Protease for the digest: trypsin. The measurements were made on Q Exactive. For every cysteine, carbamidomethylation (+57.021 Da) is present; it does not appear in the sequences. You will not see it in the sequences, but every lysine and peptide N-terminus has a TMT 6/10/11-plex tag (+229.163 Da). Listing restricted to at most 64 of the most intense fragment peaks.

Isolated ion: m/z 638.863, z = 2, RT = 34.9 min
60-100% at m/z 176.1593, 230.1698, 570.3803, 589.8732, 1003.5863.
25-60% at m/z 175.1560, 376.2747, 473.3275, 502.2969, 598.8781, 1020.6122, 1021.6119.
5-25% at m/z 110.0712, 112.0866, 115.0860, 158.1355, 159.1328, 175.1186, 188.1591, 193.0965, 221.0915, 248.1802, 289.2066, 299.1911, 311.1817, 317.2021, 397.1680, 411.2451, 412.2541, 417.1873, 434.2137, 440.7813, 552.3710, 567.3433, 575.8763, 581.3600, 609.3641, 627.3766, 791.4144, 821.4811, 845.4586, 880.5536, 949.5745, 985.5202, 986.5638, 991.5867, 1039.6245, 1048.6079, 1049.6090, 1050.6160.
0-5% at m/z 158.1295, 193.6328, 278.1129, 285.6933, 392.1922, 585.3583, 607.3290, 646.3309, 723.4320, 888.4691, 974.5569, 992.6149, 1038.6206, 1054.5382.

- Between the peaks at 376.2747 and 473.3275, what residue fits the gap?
  The residue mass of proline (P) is 97.0528, which matches the gap of 97.0528.

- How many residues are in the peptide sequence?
  A total of 7 residues.

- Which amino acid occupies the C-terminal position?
  Lysine, i.e. K.

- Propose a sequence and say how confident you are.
  S[Phospho]PGRPPK, very high

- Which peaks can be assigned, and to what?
  112.0866 -> imm. R-NH3; 230.1698 -> intact tag; 311.1817 -> PGR internal; 376.2747 -> y1; 397.1680 -> b1; 440.7813 -> y6++; 473.3275 -> y2; 552.3710 -> y3-H2O; 570.3803 -> y3; 589.8732 -> parent-H3PO4++; 609.3641 -> b4-H3PO4; 880.5536 -> y6

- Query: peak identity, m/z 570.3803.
  Peak at m/z 570.3803, assigned y3: the last 3 residues (PPK), charge 1+.

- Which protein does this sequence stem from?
  Delta(14)-sterol reductase LBR (LBR, Q14739), residues 86 to 92.

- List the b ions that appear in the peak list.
  b1.